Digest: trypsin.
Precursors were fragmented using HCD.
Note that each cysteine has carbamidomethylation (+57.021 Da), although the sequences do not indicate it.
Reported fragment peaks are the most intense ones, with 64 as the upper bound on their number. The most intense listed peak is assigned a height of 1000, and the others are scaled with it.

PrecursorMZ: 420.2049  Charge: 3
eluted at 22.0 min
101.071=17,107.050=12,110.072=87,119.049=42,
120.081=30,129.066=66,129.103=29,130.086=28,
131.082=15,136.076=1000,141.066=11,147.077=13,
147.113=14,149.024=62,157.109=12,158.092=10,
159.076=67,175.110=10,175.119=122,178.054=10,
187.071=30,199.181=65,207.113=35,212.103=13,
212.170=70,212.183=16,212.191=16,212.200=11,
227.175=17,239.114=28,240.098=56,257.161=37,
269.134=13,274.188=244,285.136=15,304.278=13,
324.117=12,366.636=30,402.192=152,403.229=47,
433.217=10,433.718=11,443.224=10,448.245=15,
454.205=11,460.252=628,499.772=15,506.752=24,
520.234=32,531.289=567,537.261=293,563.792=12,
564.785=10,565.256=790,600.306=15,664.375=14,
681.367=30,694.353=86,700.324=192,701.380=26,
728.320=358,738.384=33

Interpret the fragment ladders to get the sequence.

The 3+ precursor at m/z 420.2049 corresponds to a neutral mass of 1257.593 Da.

y series, C-terminal residue first, counted from water plus a proton (19.018):
y1 175.119: +156.101 = R
y2 274.188: +99.069 = V
y3 403.229: +129.041 = E
y4 460.252: +57.023 = G
y5 531.289: +71.037 = A
y6 694.353: +163.064 = Y
End of the y ladder to MH+: 564.25 = a gap that this step does not resolve

Starting from a proton (1.007), the b series reads from the N-terminus:
b(n) 402.192: +401.185 = a gap that this step does not resolve
b(n) 565.256: +163.064 = Y
b(n) 728.320: +163.064 = Y

Putting the steps together: [gap 401.185]YYAGEVR. This is not a full sequence.

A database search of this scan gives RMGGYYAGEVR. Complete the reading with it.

401.185: RMGG, 401.185 by calculation
The peptide's calculated mass is 1257.592 Da.

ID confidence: very strong
Assigned peaks:
* 175.119 = y1
* 274.188 = y2
* 403.229 = y3
* 460.252 = y4
* 531.289 = y5
* 694.353 = y6
* 402.192 = b4
* 565.256 = b5
* 728.320 = b6
* 157.109 = y1-H2O
* 158.092 = y1-NH3
* 257.161 = y2-NH3
* 443.224 = y4-NH3
* 537.261 = a5
* 700.324 = a6
* 101.071 = int(AG-CO)
* 129.066 = int(AG)
* 159.076 = int(GE-CO)
* 187.071 = int(GE)
* 136.076 = imm. Y